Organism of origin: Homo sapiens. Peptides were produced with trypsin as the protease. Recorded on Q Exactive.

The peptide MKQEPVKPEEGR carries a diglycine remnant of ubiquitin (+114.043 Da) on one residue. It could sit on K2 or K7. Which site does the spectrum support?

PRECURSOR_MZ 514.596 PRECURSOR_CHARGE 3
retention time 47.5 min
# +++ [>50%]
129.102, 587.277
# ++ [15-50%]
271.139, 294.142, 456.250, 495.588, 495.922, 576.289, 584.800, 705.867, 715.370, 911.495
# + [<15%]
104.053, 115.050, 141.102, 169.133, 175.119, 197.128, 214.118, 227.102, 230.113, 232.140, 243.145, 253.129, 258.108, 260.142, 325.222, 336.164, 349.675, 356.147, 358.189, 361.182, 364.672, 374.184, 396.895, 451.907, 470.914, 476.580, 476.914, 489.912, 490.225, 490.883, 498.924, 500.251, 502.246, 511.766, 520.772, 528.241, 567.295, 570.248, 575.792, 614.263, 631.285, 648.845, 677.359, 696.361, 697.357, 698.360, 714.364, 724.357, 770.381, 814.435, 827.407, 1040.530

The modified site is K2, giving MK[GG]QEPVKPEEGR. Evidence: y(8)(2+) at 456.250, y(6) at 715.370 and y(8) at 911.495. Fits K2. Does not fit K7.

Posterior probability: 0.99
Peak assignments: immonium M at 104.053, int(PV-CO) at 169.133, y(1) at 175.119, int(PV) at 197.128, int(EP) at 227.102, int(QE-CO) at 230.113, y(2) at 232.140, int(QE) at 258.108, y(5)(2+) at 294.142, int(PVK) at 325.222, y(6)-NH3(2+) at 349.675, int(PEE) at 356.147, y(6)(2+) at 358.189, y(3) at 361.182, b(5)(2+) at 364.672, b(2) at 374.184, y(8)(2+) at 456.250, y(11)(3+) at 470.914, y(4) at 490.225, b(3) at 502.246, y(9)-H2O(2+) at 511.766, y(9)(2+) at 520.772, y(5)-NH3 at 570.248, y(10)-H2O(2+) at 575.792, y(10)-NH3(2+) at 576.289, y(10)(2+) at 584.800, y(5) at 587.277, b(4)-NH3 at 614.263, b(4) at 631.285, y(6)-H2O at 697.357, y(11)(2+) at 705.867, y(6) at 715.370, y(7) at 814.435, b(6) at 827.407, y(8) at 911.495, y(9) at 1040.530